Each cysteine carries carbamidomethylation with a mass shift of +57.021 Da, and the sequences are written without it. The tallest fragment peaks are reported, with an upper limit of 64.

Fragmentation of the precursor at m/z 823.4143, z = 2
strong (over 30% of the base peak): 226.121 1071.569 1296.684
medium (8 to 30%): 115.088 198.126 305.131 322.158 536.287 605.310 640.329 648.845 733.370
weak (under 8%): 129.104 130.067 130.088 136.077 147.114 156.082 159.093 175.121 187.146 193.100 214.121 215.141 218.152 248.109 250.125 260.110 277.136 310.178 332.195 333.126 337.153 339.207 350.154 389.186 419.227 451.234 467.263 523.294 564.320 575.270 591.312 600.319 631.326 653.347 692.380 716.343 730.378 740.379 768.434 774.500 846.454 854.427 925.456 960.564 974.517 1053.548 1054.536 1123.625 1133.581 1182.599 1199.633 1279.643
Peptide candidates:
  WYPQPQIQWSNAK (99%)
Modifications: none; Elemental formula: C78H108N20O20; Theoretical neutral mass: 1644.8049 Da; Error: +5.6 ppm; Intensity explained: 83%; Protein: Butyrophilin subfamily 3 member A2 (BTN3A2, P78410); Precursor neutral mass: 1644.814 Da; Order not shown by the fragments: none
Matched peaks: 1071.569: y9; 226.121: internal PQ; 1296.684: y11; 322.158: a2; 648.845: y11^2; 536.287: y9^2; 198.126: internal PQ-CO; 605.310: y5; 733.370: y6; 640.329: y11-NH3^2; 846.454: y7; 350.154: b2; 136.077: imm. Y; 419.227: y4; 591.312: y10-H2O^2; 730.378: y12^2; 339.207: internal PQI; 467.263: internal QPQI; 1054.536: y9-NH3; 129.104: y1-H2O; 716.343: y6-NH3; 147.114: y1; 1182.599: y10-NH3; 1053.548: y9-H2O; 159.093: imm. W; 653.347: internal PQIQW; 1199.633: y10; 218.152: y2; 974.517: y8; 564.320: internal PQPQI; 575.270: b4; 332.195: y3; 692.380: internal PQPQIQ; 130.088: y1-NH3; 451.234: internal PQPQ; 389.186: internal YPQ; 740.379: internal PQIQWS; 600.319: y10^2

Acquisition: Sampled organism(s): Homo sapiens. Fragmentation was carried out by HCD.